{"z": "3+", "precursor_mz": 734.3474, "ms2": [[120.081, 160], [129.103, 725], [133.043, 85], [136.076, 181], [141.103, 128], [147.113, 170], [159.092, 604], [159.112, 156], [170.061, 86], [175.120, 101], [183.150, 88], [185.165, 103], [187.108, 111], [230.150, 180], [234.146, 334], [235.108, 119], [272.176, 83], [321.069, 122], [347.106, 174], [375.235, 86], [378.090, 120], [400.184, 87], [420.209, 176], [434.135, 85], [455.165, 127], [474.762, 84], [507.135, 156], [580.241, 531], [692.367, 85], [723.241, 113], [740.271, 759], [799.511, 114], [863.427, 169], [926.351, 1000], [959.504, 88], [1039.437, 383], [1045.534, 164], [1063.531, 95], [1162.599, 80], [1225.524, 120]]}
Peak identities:
m/z 926.35: y7
m/z 740.27: y6
m/z 129.10: y1-H2O
m/z 159.09: imm W
m/z 580.24: y5
m/z 1039.44: y8
m/z 234.15: y2
m/z 136.08: imm Y
m/z 230.15: b2
m/z 420.21: y4
m/z 147.11: y1
m/z 863.43: b8
m/z 1045.53: b10-H2O
m/z 507.14: int. C[+57.0215]C[+57.0215]GE
m/z 159.11: int. SV-CO
m/z 455.17: y7-NH3 2+
m/z 321.07: int. C[+57.0215]C[+57.0215]
m/z 378.09: int. C[+57.0215]C[+57.0215]G
m/z 235.11: int. YA
m/z 723.24: y6-NH3
m/z 187.11: int. SV
m/z 400.18: int. LDNG
m/z 434.14: int. C[+57.0215]GES
m/z 692.37: b6
m/z 133.04: imm C(cam)
Likeliest peptide: TKYALDNGISVIWC[+57.0215]C[+57.0215]GESK (confidence 99%)
Theoretical neutral mass: 2200.0293 Da; Explained intensity: 81%; Bond coverage: 10 of 18; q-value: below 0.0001; Protein match: Triosephosphate isomerase (tpi-1, Q7S2Z9); Location: 113-131; Protein's organism: Neurospora crassa; Observed mass: 2200.020 Da

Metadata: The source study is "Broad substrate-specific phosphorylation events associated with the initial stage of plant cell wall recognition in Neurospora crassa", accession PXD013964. The origin of the sample is Neurospora crassa. Sample details: strain: FGSC 2489; genotype: wild type; medium: Vogel's salts, pre-grown on 2% sucrose; treatment: D-xylose; dose: 2 mM; time: 2 minute. Protein cleavage by trypsin. The instrument was Q Exactive.